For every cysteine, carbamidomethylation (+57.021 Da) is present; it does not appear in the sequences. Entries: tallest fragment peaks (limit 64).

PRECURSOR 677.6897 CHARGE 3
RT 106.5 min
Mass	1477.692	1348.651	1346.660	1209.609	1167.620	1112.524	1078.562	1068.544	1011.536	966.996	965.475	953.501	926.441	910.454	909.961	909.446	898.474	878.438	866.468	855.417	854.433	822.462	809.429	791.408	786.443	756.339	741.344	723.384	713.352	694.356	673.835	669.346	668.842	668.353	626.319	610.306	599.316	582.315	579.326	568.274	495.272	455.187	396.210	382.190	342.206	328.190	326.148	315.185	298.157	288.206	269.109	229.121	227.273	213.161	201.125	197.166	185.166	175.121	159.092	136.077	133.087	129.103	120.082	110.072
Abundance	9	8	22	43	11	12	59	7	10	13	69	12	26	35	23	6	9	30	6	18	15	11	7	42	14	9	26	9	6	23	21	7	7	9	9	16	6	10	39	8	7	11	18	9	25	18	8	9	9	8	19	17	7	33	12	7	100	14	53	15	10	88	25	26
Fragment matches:
mz,ion
175.121,y1
288.206,y2
579.326,y4
694.356,y5
791.408,y6
396.210,y6++
878.438,y7
965.475,y8
1078.562,y9
1209.609,y10
1346.660,y11
673.835,y11++
1477.692,y12
909.961,y15++
213.161,b2
328.190,b3
822.462,b7
953.501,b8
669.346,b12++
185.166,a2
201.125,int LS
229.121,int LD
269.109,int MH
342.206,int LDL
110.072,imm H
136.077,imm Y
Assignment: VLDLLMHMLSSPDYQIR (firm, 99%)
Formula: C90H147N23O26S2
Calculated monoisotopic mass: 2030.0329 Da
Matched intensity: 56%
Precursor neutral mass: 2030.047 Da
Order not shown by the fragments: V1-L2, Y14-Q15

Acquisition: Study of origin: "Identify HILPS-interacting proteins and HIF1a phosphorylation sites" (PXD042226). In terms of species, the sample is from Homo sapiens. The sample: material: RNA pull-down eluate; treatment: bait: biotinylated sense HILPS RNA. Proteins were subjected to digestion with trypsin. Mass spectrometer: Q Exactive. Fragmentation method: HCD.